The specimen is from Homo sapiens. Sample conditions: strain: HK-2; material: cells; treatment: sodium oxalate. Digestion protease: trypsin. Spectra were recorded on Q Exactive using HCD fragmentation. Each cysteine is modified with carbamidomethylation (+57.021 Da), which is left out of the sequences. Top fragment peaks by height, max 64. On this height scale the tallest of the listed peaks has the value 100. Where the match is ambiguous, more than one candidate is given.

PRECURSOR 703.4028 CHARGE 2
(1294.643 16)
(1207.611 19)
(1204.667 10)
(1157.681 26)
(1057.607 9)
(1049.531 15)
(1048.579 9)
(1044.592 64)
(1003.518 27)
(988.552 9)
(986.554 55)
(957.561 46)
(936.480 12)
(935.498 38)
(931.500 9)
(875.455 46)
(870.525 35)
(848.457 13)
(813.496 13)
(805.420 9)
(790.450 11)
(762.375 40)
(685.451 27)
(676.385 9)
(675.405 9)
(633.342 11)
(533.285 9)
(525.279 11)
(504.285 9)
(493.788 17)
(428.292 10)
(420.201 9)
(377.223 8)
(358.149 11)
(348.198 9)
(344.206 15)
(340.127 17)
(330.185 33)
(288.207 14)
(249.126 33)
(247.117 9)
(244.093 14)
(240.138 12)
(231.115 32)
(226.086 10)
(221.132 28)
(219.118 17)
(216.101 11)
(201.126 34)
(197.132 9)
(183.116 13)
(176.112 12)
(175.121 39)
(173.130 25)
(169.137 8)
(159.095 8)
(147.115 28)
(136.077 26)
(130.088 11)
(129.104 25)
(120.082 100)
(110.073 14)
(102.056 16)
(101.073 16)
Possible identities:
  FTLSSGQGQVLLR - 0.99
Modified residues: none | Calculated monoisotopic mass: 1404.7725 Da | Error: +13.2 ppm | Organism: Homo sapiens | Measured neutral mass: 1404.791 Da | Cleavage: one end was not made by the enzyme
Assignments:
(1294.643 16) "none"
(1207.611 19) "none"
(1204.667 10) "none"
(1157.681 26) "y11"
(1057.607 9) "none"
(1049.531 15) "none"
(1048.579 9) "none"
(1044.592 64) "y10"
(1003.518 27) "none"
(988.552 9) "none"
(986.554 55) "none"
(957.561 46) "y9"
(936.480 12) "none"
(935.498 38) "none"
(931.500 9) "none"
(875.455 46) "none"
(870.525 35) "y8"
(848.457 13) "none"
(813.496 13) "y7"
(805.420 9) "none"
(790.450 11) "none"
(762.375 40) "none"
(685.451 27) "y6"
(676.385 9) "none"
(675.405 9) "none"
(633.342 11) "none"
(533.285 9) "none"
(525.279 11) "none"
(504.285 9) "none"
(493.788 17) "none"
(428.292 10) "none"
(420.201 9) "none"
(377.223 8) "none"
(358.149 11) "none"
(348.198 9) "none"
(344.206 15) "b3-18"
(340.127 17) "none"
(330.185 33) "none"
(288.207 14) "y2"
(249.126 33) "b2"
(247.117 9) "none"
(244.093 14) "none"
(240.138 12) "none"
(231.115 32) "b2-18"
(226.086 10) "none"
(221.132 28) "a2"
(219.118 17) "none"
(216.101 11) "none"
(201.126 34) "none"
(197.132 9) "none"
(183.116 13) "none"
(176.112 12) "none"
(175.121 39) "y1"
(173.130 25) "none"
(169.137 8) "none"
(159.095 8) "none"
(147.115 28) "none"
(136.077 26) "none"
(130.088 11) "none"
(129.104 25) "none"
(120.082 100) "immonium F"
(110.073 14) "none"
(102.056 16) "none"
(101.073 16) "immonium Q"